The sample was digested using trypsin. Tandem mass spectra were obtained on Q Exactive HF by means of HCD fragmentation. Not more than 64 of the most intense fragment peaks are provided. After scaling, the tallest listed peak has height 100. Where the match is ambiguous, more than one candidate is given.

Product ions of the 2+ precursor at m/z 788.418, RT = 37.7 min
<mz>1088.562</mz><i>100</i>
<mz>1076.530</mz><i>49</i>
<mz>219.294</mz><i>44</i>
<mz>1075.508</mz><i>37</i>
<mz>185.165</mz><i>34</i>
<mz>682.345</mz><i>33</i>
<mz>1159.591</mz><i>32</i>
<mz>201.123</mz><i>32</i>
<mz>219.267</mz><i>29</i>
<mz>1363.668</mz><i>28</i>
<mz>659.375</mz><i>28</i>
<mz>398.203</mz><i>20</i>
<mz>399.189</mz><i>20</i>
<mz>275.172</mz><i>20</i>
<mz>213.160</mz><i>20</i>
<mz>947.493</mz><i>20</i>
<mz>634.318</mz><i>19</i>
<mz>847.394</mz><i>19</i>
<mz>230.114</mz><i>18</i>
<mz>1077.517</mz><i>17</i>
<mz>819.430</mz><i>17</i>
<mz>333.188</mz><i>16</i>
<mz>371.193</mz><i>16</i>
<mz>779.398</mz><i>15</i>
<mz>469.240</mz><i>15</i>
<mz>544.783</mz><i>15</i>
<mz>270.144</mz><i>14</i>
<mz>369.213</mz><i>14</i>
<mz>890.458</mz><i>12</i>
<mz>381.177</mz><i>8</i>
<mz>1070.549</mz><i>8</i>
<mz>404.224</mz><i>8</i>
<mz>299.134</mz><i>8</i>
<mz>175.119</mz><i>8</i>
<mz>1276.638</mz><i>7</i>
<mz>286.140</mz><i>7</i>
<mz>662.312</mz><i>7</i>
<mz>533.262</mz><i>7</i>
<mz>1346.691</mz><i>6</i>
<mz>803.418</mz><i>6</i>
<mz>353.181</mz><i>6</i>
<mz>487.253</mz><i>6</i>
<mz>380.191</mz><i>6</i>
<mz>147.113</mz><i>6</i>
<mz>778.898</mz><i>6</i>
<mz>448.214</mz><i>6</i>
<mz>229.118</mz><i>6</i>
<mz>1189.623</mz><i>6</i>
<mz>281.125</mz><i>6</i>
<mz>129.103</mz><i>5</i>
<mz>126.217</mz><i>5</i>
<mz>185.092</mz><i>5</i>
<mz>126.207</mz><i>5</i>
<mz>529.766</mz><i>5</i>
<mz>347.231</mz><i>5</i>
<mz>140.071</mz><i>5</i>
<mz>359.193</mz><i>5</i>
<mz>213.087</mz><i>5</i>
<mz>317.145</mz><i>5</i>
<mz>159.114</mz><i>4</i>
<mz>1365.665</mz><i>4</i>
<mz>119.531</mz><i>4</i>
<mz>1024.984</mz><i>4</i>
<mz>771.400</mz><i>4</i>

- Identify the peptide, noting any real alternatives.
  VISSIEQK(+57.02)TEASAR
ID confidence: 0.90
Other possibilities: none found

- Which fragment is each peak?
  175.119,y1
185.165,a2
213.160,b2
230.114,ASA internal
333.188,y3
353.181,IEQ-H2O internal
369.213,b4-H2O
371.193,IEQ internal
404.224,y4
487.253,K(+57.02)TEA internal
529.766,y9-H2O^2
533.262,y5
634.318,y6
682.345,y12^2
819.430,y7
947.493,y8
1076.530,y9
1189.623,y10
1276.638,y11
1363.668,y12